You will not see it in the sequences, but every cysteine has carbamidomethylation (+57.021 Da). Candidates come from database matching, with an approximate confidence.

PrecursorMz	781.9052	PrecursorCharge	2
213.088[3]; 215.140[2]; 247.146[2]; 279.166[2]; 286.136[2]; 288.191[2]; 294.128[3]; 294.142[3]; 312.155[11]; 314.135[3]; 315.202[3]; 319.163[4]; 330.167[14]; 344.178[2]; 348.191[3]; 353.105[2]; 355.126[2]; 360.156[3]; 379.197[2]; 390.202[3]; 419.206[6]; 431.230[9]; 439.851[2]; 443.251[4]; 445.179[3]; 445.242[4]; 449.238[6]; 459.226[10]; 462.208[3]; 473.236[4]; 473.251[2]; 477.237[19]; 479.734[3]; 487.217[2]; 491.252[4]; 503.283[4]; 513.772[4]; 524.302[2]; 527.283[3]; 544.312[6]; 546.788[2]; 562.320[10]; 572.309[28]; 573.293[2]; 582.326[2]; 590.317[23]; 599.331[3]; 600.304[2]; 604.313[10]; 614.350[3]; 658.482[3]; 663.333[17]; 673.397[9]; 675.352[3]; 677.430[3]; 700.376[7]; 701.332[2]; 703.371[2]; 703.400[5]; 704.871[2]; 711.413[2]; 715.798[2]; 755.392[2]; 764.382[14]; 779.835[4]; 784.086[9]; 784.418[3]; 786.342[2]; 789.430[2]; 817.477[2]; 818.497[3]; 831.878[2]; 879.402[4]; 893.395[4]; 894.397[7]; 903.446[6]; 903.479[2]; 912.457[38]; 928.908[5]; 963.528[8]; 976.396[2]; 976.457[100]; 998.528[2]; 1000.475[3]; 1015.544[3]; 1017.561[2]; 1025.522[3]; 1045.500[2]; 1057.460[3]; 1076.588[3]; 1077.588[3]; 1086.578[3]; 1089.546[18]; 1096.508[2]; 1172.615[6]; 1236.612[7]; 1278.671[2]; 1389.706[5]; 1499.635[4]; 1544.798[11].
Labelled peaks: none made
Best hit: no confident match

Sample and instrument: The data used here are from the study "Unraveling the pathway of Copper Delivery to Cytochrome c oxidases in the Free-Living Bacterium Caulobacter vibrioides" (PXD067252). Sample origin: Caulobacter vibrioides NA1000. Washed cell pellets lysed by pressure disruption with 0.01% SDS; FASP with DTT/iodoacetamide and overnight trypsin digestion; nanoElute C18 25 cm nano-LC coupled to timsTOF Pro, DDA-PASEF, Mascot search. Sample conditions: strain: NA1000; material: whole cells. The digestion used trypsin. The instrument used was timsTOF Pro.